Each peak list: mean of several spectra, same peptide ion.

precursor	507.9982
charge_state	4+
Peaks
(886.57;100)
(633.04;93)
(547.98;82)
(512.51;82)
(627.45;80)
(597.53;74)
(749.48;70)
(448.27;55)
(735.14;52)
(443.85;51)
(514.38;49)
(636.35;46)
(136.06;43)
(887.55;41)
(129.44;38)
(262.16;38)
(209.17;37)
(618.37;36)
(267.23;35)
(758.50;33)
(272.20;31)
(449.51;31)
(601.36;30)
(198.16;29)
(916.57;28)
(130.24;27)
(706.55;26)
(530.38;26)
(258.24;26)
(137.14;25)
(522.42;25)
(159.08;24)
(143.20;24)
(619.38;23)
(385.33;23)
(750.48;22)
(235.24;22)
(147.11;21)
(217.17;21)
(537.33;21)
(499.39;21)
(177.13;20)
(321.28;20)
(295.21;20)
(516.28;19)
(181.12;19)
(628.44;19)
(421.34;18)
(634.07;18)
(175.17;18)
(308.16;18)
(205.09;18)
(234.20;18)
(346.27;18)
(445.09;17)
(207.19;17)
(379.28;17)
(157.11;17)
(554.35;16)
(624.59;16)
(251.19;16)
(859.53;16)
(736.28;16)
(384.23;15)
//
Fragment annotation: 147.11: y1, 159.08: W immonium, 217.17: y2-NH3, 234.20: y2, 262.16: b2, 321.28: y3, 443.85: y8++, 448.27: b3, 512.51: y9++, 522.42: y5, 547.98: y10++, 597.53: y11++, 601.36: b5-NH3, 618.37: b5, 633.04: y12++, 636.35: y6, 706.55: y13++, 735.14: y14++, 749.48: y7, 750.48: y7 13C, 886.57: y8, 887.55: y8 13C
Best match: M(ox)NWIGFAVAHHLNSNSSK
Certainty: almost certain, 99%
PTMs: oxidation on M1; Calculated mass: 2027.9636 Da

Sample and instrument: Organism: Zea mays. MS2 fragmentation method: HCD. Low-resolution MS/MS; allow 0.5 m/z on fragment masses.